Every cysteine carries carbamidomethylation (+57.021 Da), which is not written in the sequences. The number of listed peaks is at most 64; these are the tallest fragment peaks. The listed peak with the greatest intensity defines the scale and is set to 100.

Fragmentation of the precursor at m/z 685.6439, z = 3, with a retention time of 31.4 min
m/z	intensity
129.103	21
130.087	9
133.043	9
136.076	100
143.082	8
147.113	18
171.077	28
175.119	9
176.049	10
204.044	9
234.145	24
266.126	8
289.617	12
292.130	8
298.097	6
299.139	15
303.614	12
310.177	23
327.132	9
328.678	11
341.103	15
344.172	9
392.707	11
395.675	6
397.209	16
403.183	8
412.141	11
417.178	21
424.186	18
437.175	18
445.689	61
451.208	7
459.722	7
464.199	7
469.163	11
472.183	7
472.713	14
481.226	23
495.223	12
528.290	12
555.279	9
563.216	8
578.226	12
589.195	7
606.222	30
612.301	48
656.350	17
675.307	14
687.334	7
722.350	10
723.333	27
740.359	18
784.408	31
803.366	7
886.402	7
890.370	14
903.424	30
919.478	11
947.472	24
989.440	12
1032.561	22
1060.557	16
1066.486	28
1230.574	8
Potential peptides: {"[Carbamyl]-CHAGHLNGVYYQGGTYSK": "90%"}
Mods: carbamylation on the N-terminus
Explained intensity: 66%
Backbone bonds with an ion: 15 of 17
Protein: Fibrinogen gamma chain (FGG, P02679)
Measured neutral mass: 2053.910 Da
Order not fixed by the main ion series: L6-N7, G14-T15
Peak assignments: y1-H2O 129.103 | y1-NH3 130.087 | imm. C(cam) 133.043 | imm. Y 136.076 | y1 147.113 | a1 176.049 | b1 204.044 | y2 234.145 | internal HAG 266.126 | internal YQ 292.130 | internal YY-CO 299.139 | b5++ 303.614 | internal YY 327.132 | b2 341.103 | y3 397.209 | internal HAGH 403.183 | b3 412.141 | b7++ 417.178 | b8-NH3++ 437.175 | b8++ 445.689 | b4 469.163 | y4-NH3 481.226 | b9++ 495.223 | y5 555.279 | a5 578.226 | b5 606.222 | y6 612.301 | y7-H2O 722.350 | y7-NH3 723.333 | y7 740.359 | y8-NH3 886.402 | b8 890.370 | y8 903.424 | b9 989.440 | y9 1066.486

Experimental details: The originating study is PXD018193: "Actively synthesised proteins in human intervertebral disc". Sample species: Homo sapiens. Experimental condition: material: nucleus pulposus; treatment: ex vivo explant culture with heavy arginine and lysine in hypoxia (1% oxygen); time: 7 days; medium: arginine- and lysine-free alpha-MEM with 10% dialysed FBS, Arg6 and Lys4. Proteolysis: trypsin. Which instrument and fragmentation? Orbitrap Fusion Lumos and HCD.